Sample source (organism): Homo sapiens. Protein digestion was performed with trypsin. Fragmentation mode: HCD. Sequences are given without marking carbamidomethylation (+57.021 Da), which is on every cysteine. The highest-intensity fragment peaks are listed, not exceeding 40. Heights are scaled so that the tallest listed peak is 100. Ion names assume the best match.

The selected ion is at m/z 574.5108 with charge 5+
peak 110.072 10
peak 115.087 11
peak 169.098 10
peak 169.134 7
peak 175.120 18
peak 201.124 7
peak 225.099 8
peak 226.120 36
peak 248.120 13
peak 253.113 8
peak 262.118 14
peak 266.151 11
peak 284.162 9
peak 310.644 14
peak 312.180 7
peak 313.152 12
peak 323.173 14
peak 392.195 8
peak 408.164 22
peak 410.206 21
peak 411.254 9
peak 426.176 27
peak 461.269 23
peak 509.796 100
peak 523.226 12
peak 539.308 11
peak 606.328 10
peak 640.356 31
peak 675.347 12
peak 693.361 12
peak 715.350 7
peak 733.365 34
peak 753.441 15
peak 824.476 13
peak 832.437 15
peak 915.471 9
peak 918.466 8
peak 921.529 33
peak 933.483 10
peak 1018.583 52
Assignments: 175.120 (y1); 312.180 (y2); 539.308 (y4); 640.356 (y5); 753.441 (y6); 824.476 (y7); 921.529 (y8); 461.269 (y8++); 1018.583 (y9); 509.796 (y9++); 225.099 (b2); 426.176 (b4); 523.226 (b5); 262.118 (b5++); 310.644 (b6++); 733.365 (b7); 832.437 (b8); 933.483 (b9); 408.164 (b4-H2O); 253.113 (b5-H2O++); 715.350 (b7-H2O); 915.471 (b9-H2O); 169.098 (PA internal); 201.124 (VT internal); 226.120 (PQ internal); 266.151 (PPA internal); 284.162 (SPV internal); 313.152 (PQS internal); 323.173 (PPQ internal); 410.206 (PPQS internal); 606.328 (PPQSPV internal); 110.072 (H immonium)
ID: HSNSPPLVTPPQSPVSPQPPAITQVHR (99%)
Theoretical neutral mass: 2867.5042 Da; Matched intensity: 89%; Cleavages seen: 15 of 26; Source protein: Smoothelin-like protein 2 (SMTNL2, Q2TAL5); Taxon: Homo sapiens; Observed mass: 2867.518 Da; Order not fixed by the main ion series: H1-S2, N3-S4, P10-Q18, Q24-V25